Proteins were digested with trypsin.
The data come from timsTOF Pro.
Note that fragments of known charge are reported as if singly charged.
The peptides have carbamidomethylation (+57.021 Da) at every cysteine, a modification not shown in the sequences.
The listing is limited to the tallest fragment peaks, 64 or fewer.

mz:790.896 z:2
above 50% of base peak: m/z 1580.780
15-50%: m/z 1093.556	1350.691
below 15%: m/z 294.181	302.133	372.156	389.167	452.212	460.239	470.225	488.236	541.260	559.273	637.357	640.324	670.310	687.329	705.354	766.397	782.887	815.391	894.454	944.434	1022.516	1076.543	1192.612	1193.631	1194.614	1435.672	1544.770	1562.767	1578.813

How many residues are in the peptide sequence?
13 residues in total.

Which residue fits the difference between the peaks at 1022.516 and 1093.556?
A gap of 71.040 fits alanine (A), residue mass 71.037.

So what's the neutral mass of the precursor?
The expression (m/z − 1.00728) × 2 evaluates to 1579.777 Da.

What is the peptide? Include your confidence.
TEASVAQQEK[hydroxyisobutyryl]EFK
Match probability: 0.90
Other contenders: none in contention

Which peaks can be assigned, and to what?
m/z 294.181: y2
m/z 302.133: b3
m/z 389.167: b4
m/z 460.239: a5
m/z 470.225: b5-H2O
m/z 488.236: b5
m/z 541.260: b6-H2O
m/z 559.273: b6
m/z 637.357: y4
m/z 640.324: y10^2
m/z 670.310: b7-NH3
m/z 687.329: b7
m/z 766.397: y5
m/z 815.391: b8
m/z 894.454: y6
m/z 944.434: b9
m/z 1022.516: y7
m/z 1093.556: y8
m/z 1192.612: y9
m/z 1350.691: y11
m/z 1580.780: p

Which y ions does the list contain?
y2, y4, y5, y6, y7, y8, y9, y10 and y11.